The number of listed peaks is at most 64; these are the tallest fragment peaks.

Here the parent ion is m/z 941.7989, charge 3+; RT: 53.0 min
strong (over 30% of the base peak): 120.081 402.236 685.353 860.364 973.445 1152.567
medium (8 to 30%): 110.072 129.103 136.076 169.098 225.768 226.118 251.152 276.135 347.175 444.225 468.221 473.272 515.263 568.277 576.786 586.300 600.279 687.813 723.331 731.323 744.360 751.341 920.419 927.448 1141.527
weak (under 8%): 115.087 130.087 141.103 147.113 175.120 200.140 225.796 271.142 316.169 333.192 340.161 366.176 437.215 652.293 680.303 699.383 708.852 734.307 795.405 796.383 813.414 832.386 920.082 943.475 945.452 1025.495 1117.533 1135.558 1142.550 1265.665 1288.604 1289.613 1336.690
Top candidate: LHDAYMEIPAFQAALPQNQPDAPSAK (0.99)
PTMs: none | Precursor error: +1.8 ppm | Share of listed intensity explained: 83% | Cleavages seen: 18 of 25
Assigned peaks:
y1	147.11
y4	402.24
y5	473.27
y7	685.35
y8	813.41
y9	927.45
y11	1152.57
y11²⁺	576.79
y12	1265.67
y13	1336.69
b2	251.15
b3	366.18
b4	437.22
b5	600.28
b6	731.32
b7	860.36
b8	973.45
b10	1141.53
b11	1288.60
b13²⁺	744.36
y1-H2O	129.10
y1-NH3	130.09
y2-H2O	200.14
y8-H2O	795.41
y8-NH3	796.38
y11-NH3²⁺	568.28
a8	945.45
int PA-CO	141.10
int PA	169.10
int PQ	226.12
int QAA	271.14
int FQ	276.14
int PAF	316.17
int PQN	340.16
int AFQ	347.18
int PAFQ	444.23
int PQNQ	468.22
int PAFQA	515.26
int PAFQAA	586.30
int PQNQPD	680.30
immonium H	110.07
immonium F	120.08
immonium Y	136.08
b11+i	1289.61

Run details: Material from Triticum aestivum was analysed. The sample: material: protoplasts; genotype: transient expression of TaSGT1-GFP; treatment: bait TaSGT1-GFP; time: 16 h after transfection; extract: immunoprecipitation eluate. Proteins were proteolysed with trypsin. Fragmentation was done with HCD.